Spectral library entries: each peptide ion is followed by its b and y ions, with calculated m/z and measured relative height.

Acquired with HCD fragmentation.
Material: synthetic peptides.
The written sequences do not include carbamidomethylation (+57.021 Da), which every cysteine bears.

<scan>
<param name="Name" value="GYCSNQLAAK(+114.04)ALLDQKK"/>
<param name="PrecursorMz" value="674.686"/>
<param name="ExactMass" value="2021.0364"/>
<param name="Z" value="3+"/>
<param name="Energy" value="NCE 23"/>
<mz_values>147.113 221.092 381.123 403.266 518.293 529.322 564.840 600.359 631.377 639.798 656.901 720.930 744.461 777.952 815.499 821.468 894.377 901.483 1057.636 1128.674 1199.711</mz_values>
<intensity_values>1 11 13 3 3 2 4 5 4 2 5 6 3 14 4 70 1 100 1 1 1</intensity_values>
<ann>"y1" "b2" "b3" "y3" "y4" "y8 2+" "y9 2+" "y10 2+" "y5" "b11 2+" "y11 2+" "y12 2+" "y6" "y13 2+" "y7" "y14 2+" "b8" "y15 2+" "y8" "y9" "y10"</ann>
</scan>

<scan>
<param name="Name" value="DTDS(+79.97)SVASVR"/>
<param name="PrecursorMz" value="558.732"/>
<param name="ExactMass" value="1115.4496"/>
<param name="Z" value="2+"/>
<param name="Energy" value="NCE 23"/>
<mz_values>175.119 217.082 274.187 332.109 361.219 432.257 450.695 531.325 586.139 618.357 685.208 756.245 785.355 900.382</mz_values>
<intensity_values>23 36 18 9 56 100 24 33 3 19 9 7 24 43</intensity_values>
<ann>"y1" "b2" "y2" "b3" "y3" "y4" "y8 2+" "y5" "b5" "y6" "b6" "b7" "y7" "y8"</ann>
</scan>

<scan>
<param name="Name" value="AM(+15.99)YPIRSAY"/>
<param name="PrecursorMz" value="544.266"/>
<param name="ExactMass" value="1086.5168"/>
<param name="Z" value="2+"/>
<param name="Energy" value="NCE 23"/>
<mz_values>182.081 219.080 253.118 340.150 353.698 374.694 382.143 418.210 435.229 453.729 496.251 508.747 592.280 609.336 706.388 748.381 835.413 869.452 906.450</mz_values>
<intensity_values>26 100 3 2 4 2 44 5 20 25 9 10 2 3 87 4 3 75 15</intensity_values>
<ann>"y1" "b2" "y2" "y3" "y6 2+" "b6 2+" "b3" "b7 2+" "y7 2+" "b8 2+" "y4" "y8 2+" "b5" "y5" "y6" "b6" "b7" "y7" "b8"</ann>
</scan>

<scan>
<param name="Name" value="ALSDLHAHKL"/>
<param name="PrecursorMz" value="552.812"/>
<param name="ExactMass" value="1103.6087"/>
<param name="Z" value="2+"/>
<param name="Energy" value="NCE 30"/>
<mz_values>185.128 260.197 272.160 359.722 397.256 417.235 460.751 468.293 487.264 517.293 605.352 637.330 708.367 833.463 845.426 920.495</mz_values>
<intensity_values>54 37 7 10 26 7 80 20 49 37 27 16 16 18 17 100</intensity_values>
<ann>"b2" "y2" "b3" "y6 2+" "y3" "y7 2+" "y8 2+" "y4" "b9 2+" "y9 2+" "y5" "b6" "b7" "y7" "b8" "y8"</ann>
</scan>

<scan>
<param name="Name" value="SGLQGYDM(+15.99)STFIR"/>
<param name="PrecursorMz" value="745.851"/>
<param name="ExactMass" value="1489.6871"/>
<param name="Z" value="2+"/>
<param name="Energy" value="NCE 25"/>
<mz_values>145.061 175.119 258.145 288.203 386.203 435.271 443.225 524.742 536.319 606.288 617.282 623.351 673.824 702.335 721.315 770.387 868.351 885.413 1048.477 1056.430 1105.498 1203.499 1233.557 1316.583</mz_values>
<intensity_values>2 16 34 9 28 11 8 1 7 8 46 14 15 2 3 13 2 39 23 1 100 1 14 2</intensity_values>
<ann>"b2" "y1" "b3" "y2" "b4" "y3" "b5" "y8 2+" "y4" "b6" "y10 2+" "y5" "y11 2+" "y12 2+" "b7" "y6" "b8" "y7" "y8" "b10" "y9" "b11" "y10" "b12"</ann>
</scan>

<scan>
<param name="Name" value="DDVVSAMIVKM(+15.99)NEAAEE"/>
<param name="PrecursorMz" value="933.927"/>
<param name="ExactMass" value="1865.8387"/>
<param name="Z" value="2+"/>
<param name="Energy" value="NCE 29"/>
<mz_values>148.060 231.061 277.103 330.130 348.140 429.198 516.230 587.267 718.308 724.842 760.360 831.392 930.460 937.393 1036.462 1149.546 1205.590 1280.586</mz_values>
<intensity_values>19 11 13 100 9 27 13 25 27 25 11 28 11 25 22 15 7 11</intensity_values>
<ann>"y1" "b2" "y2" "b3" "y3" "b4" "b5" "b6" "b7" "b13 2+" "b14 2+" "b8" "b9" "y8" "y9" "y10" "b11" "y11"</ann>
</scan>

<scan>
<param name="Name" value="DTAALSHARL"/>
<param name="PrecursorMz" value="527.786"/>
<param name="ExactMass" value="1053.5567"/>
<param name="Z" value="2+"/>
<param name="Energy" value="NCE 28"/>
<mz_values>217.082 288.119 288.203 292.169 348.711 359.156 359.240 384.230 419.748 462.238 470.272 472.240 496.299 559.272 583.331 696.415 767.452 838.489</mz_values>
<intensity_values>18 34 5 4 11 48 13 25 46 14 19 11 27 4 100 70 53 40</intensity_values>
<ann>"b2" "b3" "y2" "y5 2+" "y6 2+" "b4" "y3" "y7 2+" "y8 2+" "b9 2+" "y9 2+" "b5" "y4" "b6" "y5" "y6" "y7" "y8"</ann>
</scan>

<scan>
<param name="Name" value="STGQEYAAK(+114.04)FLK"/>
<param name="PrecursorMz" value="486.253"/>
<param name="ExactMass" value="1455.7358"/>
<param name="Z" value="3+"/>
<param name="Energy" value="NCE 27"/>
<mz_values>147.113 189.087 260.197 325.205 360.724 374.167 396.242 407.265 477.774 503.210 542.295 606.325 634.835 649.403 666.273 685.359 720.440 737.310 791.477 808.347 954.541 1050.485 1083.583 1197.553</mz_values>
<intensity_values>35 55 16 3 14 8 13 40 8 29 8 13 53 54 15 16 100 6 90 2 46 1 41 1</intensity_values>
<ann>"y1" "b2" "y2" "y4 2+" "y5 2+" "b4" "y6 2+" "y3" "y7 2+" "b5" "y8 2+" "y9 2+" "y10 2+" "y4" "b6" "y11 2+" "y5" "b7" "y6" "b8" "y7" "b9" "y8" "b10"</ann>
</scan>

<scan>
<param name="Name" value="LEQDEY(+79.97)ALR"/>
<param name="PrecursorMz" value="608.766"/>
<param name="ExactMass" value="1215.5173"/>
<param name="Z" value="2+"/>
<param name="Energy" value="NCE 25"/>
<mz_values>175.119 243.134 288.203 359.240 366.160 371.193 486.219 487.703 552.224 602.270 731.312 846.339 974.398 1103.441</mz_values>
<intensity_values>34 75 13 21 11 16 10 100 26 38 29 95 36 13</intensity_values>
<ann>"y1" "b2" "y2" "y3" "y5 2+" "b3" "b4" "y7 2+" "y8 2+" "y4" "y5" "y6" "y7" "y8"</ann>
</scan>

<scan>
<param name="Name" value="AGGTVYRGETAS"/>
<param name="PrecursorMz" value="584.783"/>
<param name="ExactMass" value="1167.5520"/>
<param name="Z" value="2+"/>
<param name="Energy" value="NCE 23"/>
<mz_values>106.050 129.066 177.087 186.087 278.135 287.135 386.203 446.220 464.199 492.243 496.743 520.754 532.262 549.267 620.300 705.368 783.363 882.432 891.432 983.479 992.480 1040.501 1063.517</mz_values>
<intensity_values>19 14 58 8 33 39 31 6 8 8 64 22 100 17 25 17 94 50 44 6 53 11 17</intensity_values>
<ann>"y1" "b2" "y2" "b3" "y3" "b4" "b5" "b9 2+" "y5" "y9 2+" "b10 2+" "y10 2+" "b11 2+" "b6" "y6" "b7" "y7" "y8" "b9" "y9" "b10" "y10" "b11"</ann>
</scan>

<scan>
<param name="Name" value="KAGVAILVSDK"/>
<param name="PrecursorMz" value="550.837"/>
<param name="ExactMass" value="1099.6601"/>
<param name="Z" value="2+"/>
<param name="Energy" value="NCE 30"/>
<mz_values>147.113 200.139 257.161 262.140 349.172 356.229 427.266 448.240 540.350 561.324 653.434 674.408 745.445 752.503 839.535 844.514 901.535 954.562 972.572</mz_values>
<intensity_values>25 19 2 17 44 12 7 20 15 27 20 17 53 21 5 8 84 17 100</intensity_values>
<ann>"y1" "b2" "b3" "y2" "y3" "b4" "b5" "y4" "b6" "y5" "b7" "y6" "y7" "b8" "b9" "y8" "y9" "b10" "y10"</ann>
</scan>

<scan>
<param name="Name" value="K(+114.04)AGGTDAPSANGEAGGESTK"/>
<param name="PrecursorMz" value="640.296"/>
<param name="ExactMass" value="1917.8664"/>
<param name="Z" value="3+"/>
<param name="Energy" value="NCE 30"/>
<mz_values>147.113 248.160 314.182 322.654 325.161 335.193 358.172 371.204 406.698 428.225 450.215 464.235 475.215 485.733 510.733 521.257 529.273 542.755 571.265 578.278 602.776 635.787 638.294 644.300 649.315 671.305 715.337 778.358 835.379 899.422 949.422 970.459 1020.459 1107.491 1204.544</mz_values>
<intensity_values>3 5 9 3 2 8 5 1 6 2 6 2 2 3 1 9 3 3 11 40 48 3 3 22 63 2 100 16 47 10 42 14 13 15 5</intensity_values>
<ann>"y1" "y2" "b2" "b6 2+" "y7 2+" "y3" "b7 2+" "b3" "b8 2+" "b4" "b9 2+" "y4" "y10 2+" "b10 2+" "y11 2+" "y5" "b5" "b11 2+" "b12 2+" "y6" "y13 2+" "b13 2+" "y14 2+" "b6" "y7" "b14 2+" "b7" "y8" "y9" "b9" "y10" "b10" "y11" "y12" "y13"</ann>
</scan>

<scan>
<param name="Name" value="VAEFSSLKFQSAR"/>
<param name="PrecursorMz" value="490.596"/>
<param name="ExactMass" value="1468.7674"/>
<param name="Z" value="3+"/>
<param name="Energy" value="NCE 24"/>
<mz_values>171.113 300.155 333.188 368.709 425.251 447.224 461.247 468.767 512.283 585.817 608.315 650.338 685.857 736.410</mz_values>
<intensity_values>24 7 2 3 2 1 2 7 25 40 6 100 79 3</intensity_values>
<ann>"b2" "b3" "y3" "y6 2+" "y7 2+" "b4" "y4" "y8 2+" "y9 2+" "y10 2+" "y5" "y11 2+" "y12 2+" "y6"</ann>
</scan>

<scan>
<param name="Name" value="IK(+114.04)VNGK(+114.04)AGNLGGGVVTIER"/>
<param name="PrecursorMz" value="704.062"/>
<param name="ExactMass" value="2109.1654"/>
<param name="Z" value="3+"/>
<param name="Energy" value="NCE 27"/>
<mz_values>175.119 304.162 356.229 417.246 455.298 470.272 500.793 518.293 555.804 569.341 612.346 617.362 626.362 640.857 669.368 716.430 742.913 747.413 771.423 773.452 828.445 830.473 877.979 887.495 939.537 996.559 999.048 1000.579 1110.601 1114.621 1171.643 1242.680</mz_values>
<intensity_values>5 4 13 3 8 3 1 16 7 3 16 26 4 3 2 7 2 3 6 11 7 28 13 100 6 4 5 18 3 5 10 9</intensity_values>
<ann>"y1" "y2" "b2" "y3" "b3" "b7 2+" "y10 2+" "y4" "b9 2+" "b4" "b10 2+" "y5" "b5" "b11 2+" "b12 2+" "y6" "y14 2+" "b14 2+" "y15 2+" "y7" "y16 2+" "y8" "y17 2+" "y9" "b7" "b8" "y18 2+" "y10" "b9" "y11" "y12" "y13"</ann>
</scan>